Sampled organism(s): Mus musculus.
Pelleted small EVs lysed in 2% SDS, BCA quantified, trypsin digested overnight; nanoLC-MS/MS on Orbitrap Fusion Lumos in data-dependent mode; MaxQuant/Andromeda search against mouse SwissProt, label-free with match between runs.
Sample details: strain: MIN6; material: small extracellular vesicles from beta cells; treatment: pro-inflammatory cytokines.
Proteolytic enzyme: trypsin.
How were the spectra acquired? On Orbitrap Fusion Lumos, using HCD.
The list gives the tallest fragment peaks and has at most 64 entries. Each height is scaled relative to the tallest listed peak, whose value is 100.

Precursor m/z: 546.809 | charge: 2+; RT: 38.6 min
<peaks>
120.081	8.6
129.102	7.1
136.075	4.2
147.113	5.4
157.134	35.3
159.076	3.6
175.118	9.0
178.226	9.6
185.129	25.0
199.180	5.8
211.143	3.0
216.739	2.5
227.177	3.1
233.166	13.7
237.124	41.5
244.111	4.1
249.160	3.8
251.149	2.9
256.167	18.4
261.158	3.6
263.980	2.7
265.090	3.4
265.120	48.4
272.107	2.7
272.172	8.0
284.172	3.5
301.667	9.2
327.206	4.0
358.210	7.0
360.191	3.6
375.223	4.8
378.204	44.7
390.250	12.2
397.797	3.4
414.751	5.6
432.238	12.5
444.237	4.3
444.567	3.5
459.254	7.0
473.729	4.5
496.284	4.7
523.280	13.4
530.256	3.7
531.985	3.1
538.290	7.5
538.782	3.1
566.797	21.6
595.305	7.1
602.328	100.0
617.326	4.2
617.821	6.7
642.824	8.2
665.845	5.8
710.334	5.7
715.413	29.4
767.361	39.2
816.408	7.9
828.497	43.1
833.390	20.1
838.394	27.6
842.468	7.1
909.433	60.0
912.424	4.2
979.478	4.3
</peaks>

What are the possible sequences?
TYLLPDKSR, very high, 99%

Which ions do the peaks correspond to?
175.118: y1 +R, 390.250: y3 +KS, 602.328: y5 +PD, 301.667: y5++, 715.413: y6 +L, 358.210: y6++, 828.497: y7 +L, 414.751: y7++, 496.284: y8++ +Y, 265.120: b2 +TY, 378.204: b3 +L, 360.191: b3-H2O, 237.124: a2, 538.290: precursor-NH3++, 199.180: int LL-CO, 227.177: int LL, 136.075: immonium Y
Probable second peptide in the scan: ALAAGGYDVEK [z=2] - 147.113: y1, 185.129: b2, 256.167: b3, 327.206: b4, 375.223: y3, 710.334: y6, 767.361: y7, 838.394: y8, 909.433: y9